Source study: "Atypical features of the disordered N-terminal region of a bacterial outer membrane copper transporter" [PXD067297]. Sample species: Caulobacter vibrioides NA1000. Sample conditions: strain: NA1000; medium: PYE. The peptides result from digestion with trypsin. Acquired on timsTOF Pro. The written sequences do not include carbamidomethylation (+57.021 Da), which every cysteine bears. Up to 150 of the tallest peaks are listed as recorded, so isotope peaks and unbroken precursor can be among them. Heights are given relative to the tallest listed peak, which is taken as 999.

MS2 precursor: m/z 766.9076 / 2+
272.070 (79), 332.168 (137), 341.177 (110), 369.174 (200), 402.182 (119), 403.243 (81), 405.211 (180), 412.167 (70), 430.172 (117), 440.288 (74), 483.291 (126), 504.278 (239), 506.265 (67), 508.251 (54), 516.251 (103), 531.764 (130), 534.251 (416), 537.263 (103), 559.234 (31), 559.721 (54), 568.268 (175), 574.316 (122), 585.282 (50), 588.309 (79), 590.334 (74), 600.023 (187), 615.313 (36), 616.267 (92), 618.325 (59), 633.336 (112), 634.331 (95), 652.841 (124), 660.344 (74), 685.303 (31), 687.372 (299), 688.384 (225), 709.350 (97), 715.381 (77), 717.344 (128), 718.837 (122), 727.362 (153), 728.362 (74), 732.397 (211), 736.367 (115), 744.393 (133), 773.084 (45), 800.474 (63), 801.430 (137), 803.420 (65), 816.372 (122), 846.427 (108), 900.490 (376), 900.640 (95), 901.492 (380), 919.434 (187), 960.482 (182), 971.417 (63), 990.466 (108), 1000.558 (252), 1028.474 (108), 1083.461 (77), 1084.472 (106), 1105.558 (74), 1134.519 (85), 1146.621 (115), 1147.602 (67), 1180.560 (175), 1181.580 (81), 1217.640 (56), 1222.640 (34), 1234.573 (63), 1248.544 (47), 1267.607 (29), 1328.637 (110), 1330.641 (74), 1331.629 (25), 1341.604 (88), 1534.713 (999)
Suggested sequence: EVSAFVVNPSTVQR - confident, 99%
Mods: none; Molecular formula: C67H109N19O22; Error: +0.8 ppm; Bonds covered: 8 of 13; Precursor neutral mass: 1531.801 Da
Labelled peaks: 369.17 is b4-H2O+; 405.21 is VSAF internal; 516.25 is b5-H2O+; 534.25 is b5+; 590.33 is y5+; 615.31 is b6-H2O+; 633.34 is b6+; 652.84 is y12++; 687.37 is y6+; 732.40 is b7+; 801.43 is y7+; 846.43 is b8+; 900.49 is y8+; 901.49 is y8+ iso1; 1146.62 is y10+; 1217.64 is y11+